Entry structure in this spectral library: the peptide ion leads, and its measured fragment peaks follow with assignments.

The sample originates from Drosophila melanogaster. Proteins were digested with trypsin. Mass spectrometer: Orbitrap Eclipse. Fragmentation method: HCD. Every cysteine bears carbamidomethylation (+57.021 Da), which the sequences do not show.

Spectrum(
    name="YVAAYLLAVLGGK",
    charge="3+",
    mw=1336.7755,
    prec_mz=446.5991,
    mz=[360.029, 361.026, 544.345, 359.029, 374.240, 261.156, 136.076, 473.308, 657.428, 235.144, 342.018, 167.055, 334.176, 405.213, 306.145, 204.134, 149.045, 343.015, 129.102, 568.276, 419.229, 225.043, 171.113, 263.139, 223.064, 540.281, 341.018, 681.359, 143.118, 147.113, 469.207, 430.089, 518.297, 284.197, 431.087, 185.128, 582.291, 377.218, 277.155, 348.191, 523.255, 242.150, 249.160, 473.275, 360.192, 343.997, 235.108, 770.511, 186.124, 429.089, 168.055, 185.165, 157.133, 130.086, 441.213, 636.338, 497.239, 150.044, 226.043, 653.364, 261.123, 391.235, 133.086, 243.145],
    intensity=[100, 64, 49, 46, 45, 44, 38, 26, 22, 18, 15, 15, 14, 14, 14, 12, 12, 10, 9, 9, 8, 8, 8, 8, 7, 7, 7, 7, 7, 7, 7, 7, 6, 6, 6, 5, 5, 5, 5, 5, 4, 4, 4, 4, 4, 4, 4, 4, 4, 4, 4, 3, 3, 3, 3, 3, 3, 3, 3, 3, 3, 3, 2, 2],
    annotation=["", "", "y6", "", "y4", "y3", "imm(Y)", "y5", "y7", "a2", "", "", "b3", "b4", "int. AAY", "y2", "", "", "y1-H2O", "b5", "int. AAYL", "", "int. VA", "b2", "", "a5", "", "b6", "int. VA-CO", "y1", "", "", "", "int. LAV", "", "int. LA", "", "a4", "int. YL", "int. AYL", "", "int. VAA", "int. YL-CO", "", "", "", "int. AY", "y8", "y2-H2O", "", "", "", "int. LA-CO", "y1-NH3", "", "", "", "", "", "a6", "", "", "", "y3-H2O"]
)
Chance of being right: 0.99